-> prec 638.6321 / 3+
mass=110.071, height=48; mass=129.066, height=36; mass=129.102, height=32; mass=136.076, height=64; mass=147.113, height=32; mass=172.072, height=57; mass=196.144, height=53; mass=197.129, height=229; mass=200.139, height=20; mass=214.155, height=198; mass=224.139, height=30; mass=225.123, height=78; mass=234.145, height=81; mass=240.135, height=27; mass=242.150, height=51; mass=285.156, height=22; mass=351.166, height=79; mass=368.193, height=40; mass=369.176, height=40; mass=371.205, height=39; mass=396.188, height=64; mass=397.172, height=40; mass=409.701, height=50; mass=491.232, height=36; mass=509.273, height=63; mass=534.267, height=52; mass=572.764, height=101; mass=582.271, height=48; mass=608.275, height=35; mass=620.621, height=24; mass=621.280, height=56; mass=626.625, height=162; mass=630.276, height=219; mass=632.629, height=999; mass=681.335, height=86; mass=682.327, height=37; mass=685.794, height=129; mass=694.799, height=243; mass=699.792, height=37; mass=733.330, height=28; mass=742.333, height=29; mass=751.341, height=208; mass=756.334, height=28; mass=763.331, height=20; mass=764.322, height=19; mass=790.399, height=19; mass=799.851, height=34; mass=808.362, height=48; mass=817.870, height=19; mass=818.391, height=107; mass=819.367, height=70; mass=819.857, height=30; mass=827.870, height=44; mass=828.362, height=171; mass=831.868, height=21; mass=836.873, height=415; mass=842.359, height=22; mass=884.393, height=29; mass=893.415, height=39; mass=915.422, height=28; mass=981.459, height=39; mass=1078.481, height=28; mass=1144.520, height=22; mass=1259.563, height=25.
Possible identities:
#1 QIGNLEDYYHFYHSK (high)
Molecular formula: C89H120N22O26
Precursor neutral mass: 1912.874 Da
Stretches of unproven order: none
Peaks accounted for:
* 632.629 = parent-H2O+++
* 836.873 = y13++
* 694.799 = y10++
* 630.276 = y9++
* 751.341 = y11++
* 214.155 = a2+
* 828.362 = y13-NH3++
* 685.794 = y10-H2O++
* 818.391 = y6+
* 572.764 = y8++
* 681.335 = y5+
* 234.145 = y2+
* 225.123 = b2-NH3+
* 396.188 = b4-NH3+
* 136.076 = immonium Y
* 509.273 = b5-NH3+
* 172.072 = int. GN
* 534.267 = y4+
* 242.150 = b2+
* 409.701 = y6++
* 808.362 = y12++
* 110.071 = immonium H
* 827.870 = y13-H2O++
* 371.205 = y3+
* 893.415 = y14++
* 981.459 = y7+
* 491.232 = y7++
* 608.275 = b10-H2O++
* 799.851 = y12-NH3++
* 129.102 = y1-H2O+
* 147.113 = y1+
* 224.139 = b2-H2O+
* 884.393 = b14++
* 742.333 = y11-H2O++
* 915.422 = b8-H2O+
* 1078.481 = b9-H2O+
* 1144.520 = y8+
* 285.156 = int. IGN
* 831.868 = b13-H2O++

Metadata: Experimental condition: run type: standard. Which fragmentation method? HCD. The sample consists of synthetic peptides.